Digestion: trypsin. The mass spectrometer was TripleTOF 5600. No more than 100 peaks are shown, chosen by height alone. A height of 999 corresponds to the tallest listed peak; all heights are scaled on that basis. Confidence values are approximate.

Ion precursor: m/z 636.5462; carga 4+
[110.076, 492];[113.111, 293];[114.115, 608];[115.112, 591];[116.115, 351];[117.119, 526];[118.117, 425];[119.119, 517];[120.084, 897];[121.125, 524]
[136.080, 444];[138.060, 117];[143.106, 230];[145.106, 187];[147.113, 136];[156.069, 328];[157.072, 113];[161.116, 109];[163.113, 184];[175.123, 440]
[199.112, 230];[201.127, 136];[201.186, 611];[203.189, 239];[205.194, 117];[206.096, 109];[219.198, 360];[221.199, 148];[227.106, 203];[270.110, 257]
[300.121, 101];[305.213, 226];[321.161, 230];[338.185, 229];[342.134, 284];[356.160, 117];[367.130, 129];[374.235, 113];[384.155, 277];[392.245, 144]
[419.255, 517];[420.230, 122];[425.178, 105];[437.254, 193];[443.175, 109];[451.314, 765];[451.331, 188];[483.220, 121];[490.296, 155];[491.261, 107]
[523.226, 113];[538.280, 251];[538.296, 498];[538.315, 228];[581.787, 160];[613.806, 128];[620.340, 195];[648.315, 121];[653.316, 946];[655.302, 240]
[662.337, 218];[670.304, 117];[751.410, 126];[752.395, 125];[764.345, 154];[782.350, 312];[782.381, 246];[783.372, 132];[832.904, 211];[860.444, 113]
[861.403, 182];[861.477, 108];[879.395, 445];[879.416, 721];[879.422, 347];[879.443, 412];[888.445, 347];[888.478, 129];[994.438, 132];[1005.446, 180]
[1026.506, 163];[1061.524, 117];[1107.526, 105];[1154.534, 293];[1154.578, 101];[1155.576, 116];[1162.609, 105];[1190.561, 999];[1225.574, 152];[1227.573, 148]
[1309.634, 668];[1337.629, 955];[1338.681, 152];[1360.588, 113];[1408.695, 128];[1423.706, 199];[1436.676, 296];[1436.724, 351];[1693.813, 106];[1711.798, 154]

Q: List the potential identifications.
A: [iTRAQ8plex]-NAGDDREQFVIDPEDTVYR
Assignment confidence: 99%

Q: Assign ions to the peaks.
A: reporter at 113.111; reporter at 114.115; reporter at 115.112; reporter at 116.115; reporter at 117.119; reporter at 118.117; reporter at 119.119; intact tag at 305.213; y2-NH3 at 321.161; y2 at 338.185; b1 at 419.255; y3-NH3 at 420.230; y3 at 437.254; internal PEDT at 443.175; b2 at 490.296; y4 at 538.296; y5 at 653.316; b4 at 662.337; y6-H2O at 764.345; y6 at 782.381; b12++ at 832.904; y7-H2O at 861.403; y7 at 879.422; y8 at 994.438; y9 at 1107.526; b8 at 1190.561; a9 at 1309.634; b9 at 1337.629; b10 at 1436.724

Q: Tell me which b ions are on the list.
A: b1, b2, b4, b8, b9, b10 and b12.